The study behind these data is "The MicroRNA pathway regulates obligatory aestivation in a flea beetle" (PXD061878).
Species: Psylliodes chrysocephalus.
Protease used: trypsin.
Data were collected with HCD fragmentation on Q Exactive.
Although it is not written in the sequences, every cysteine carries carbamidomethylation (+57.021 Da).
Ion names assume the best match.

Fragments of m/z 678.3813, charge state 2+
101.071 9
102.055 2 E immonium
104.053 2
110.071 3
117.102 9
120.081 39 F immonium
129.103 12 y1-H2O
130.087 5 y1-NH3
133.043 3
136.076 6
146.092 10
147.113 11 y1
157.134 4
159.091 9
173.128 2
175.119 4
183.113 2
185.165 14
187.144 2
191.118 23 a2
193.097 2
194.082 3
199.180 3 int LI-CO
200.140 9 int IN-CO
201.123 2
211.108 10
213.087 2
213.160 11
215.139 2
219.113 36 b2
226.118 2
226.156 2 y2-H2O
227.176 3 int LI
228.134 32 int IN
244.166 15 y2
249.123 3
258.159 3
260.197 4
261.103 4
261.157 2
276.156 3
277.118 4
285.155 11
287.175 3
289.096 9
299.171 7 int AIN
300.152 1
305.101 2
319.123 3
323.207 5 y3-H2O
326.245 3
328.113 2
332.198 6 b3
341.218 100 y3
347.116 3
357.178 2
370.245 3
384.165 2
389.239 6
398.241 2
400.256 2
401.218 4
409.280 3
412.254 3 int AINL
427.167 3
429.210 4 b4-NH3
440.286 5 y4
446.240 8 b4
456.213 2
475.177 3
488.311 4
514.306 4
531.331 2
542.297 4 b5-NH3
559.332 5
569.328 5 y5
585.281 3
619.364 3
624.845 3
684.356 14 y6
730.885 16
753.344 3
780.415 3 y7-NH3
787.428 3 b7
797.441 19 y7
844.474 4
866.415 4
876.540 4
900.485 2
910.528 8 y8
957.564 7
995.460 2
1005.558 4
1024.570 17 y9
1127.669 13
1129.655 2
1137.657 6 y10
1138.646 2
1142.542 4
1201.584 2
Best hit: FAINLIDEVPPK
P(correct): 0.99
Modifications: none
Chemical formula: C64H102N14O18
Monoisotopic mass: 1354.7497 Da
Error: -1.2 ppm
Matched intensity: 58%
Cleavages seen: 10 of 11
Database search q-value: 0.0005
Protein: Zinc finger CHCC-type domain-containing protein (PSYICH_LOCUS13291, A0A9P0D2Z2)
Protein positions: 100-111
Taxon: Psylliodes chrysocephalus